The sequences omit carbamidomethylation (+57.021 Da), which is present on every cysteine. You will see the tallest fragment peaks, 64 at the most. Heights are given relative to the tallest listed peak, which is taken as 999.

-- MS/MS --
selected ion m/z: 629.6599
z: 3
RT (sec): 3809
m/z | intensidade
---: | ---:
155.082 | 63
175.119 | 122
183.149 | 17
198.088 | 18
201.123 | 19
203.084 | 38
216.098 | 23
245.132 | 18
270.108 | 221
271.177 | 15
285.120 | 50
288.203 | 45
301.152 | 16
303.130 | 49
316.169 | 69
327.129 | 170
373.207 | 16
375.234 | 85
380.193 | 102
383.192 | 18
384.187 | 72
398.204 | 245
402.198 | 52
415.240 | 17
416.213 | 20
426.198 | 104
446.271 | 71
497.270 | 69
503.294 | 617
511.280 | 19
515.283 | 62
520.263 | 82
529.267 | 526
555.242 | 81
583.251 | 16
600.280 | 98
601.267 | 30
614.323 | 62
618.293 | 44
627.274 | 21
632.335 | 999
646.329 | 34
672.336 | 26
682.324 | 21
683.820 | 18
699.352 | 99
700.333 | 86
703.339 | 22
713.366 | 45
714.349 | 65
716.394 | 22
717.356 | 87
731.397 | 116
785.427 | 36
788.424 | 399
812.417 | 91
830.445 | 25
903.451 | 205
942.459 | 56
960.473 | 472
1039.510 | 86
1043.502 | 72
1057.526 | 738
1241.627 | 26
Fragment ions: 175.12 [y1] | 288.20 [y2] | 375.23 [y3] | 446.27 [y4] | 503.29 [y5] | 632.34 [y6] | 731.40 [y7] | 788.42 [y8] | 903.45 [y9] | 960.47 [y10] | 1057.53 [y11] | 529.27 [y11^2] | 301.15 [b3] | 402.20 [b4] | 515.28 [b5] | 646.33 [b6] | 717.36 [b7] | 830.45 [b8] | 271.18 [y2-NH3] | 614.32 [y6-H2O] | 942.46 [y10-H2O] | 1039.51 [y11-H2O] | 520.26 [y11-H2O^2] | 384.19 [b4-H2O] | 497.27 [b5-H2O] | 699.35 [b7-H2O] | 700.33 [b7-NH3] | 155.08 [internal PG] | 198.09 [internal NT-H2O] | 201.12 [internal SL] | 203.08 [internal MA] | 216.10 [internal NT] | 245.13 [internal IM] | 270.11 [internal PGD] | 285.12 [internal SNT-H2O] | 303.13 [internal SNT] | 316.17 [internal IMA] | 327.13 [internal PGDG] | 383.19 [internal LPGD] | 416.21 [internal SNTI] | 426.20 [internal PGDGV] | 555.24 [internal PGDGVE]
Likeliest peptide: VSNTIMALPGDGVEGASLR, 99%
PTMs: none | Formula: C79H135N23O28S | Monoisotopic mass: 1885.9568 Da | Mass error: +0.6 ppm | Explained intensity: 85% | Bond coverage: 16 of 18 | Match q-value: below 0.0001 | From protein: Fumarate reductase (SMACR_07424, A0A8S8ZMB7) | Position in protein: 381-399 | Protein's organism: Sordaria macrospora

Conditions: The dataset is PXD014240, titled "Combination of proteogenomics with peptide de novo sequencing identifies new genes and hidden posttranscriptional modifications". Sample species: Sordaria macrospora. Sample conditions: strain: R19027 (wild type); genotype: wild type; genome: PRJNA391581; material: mycelium; time: 7 days; medium: BMM liquid medium; method: trypsin digestion, pH 8. The peptides result from digestion with trypsin.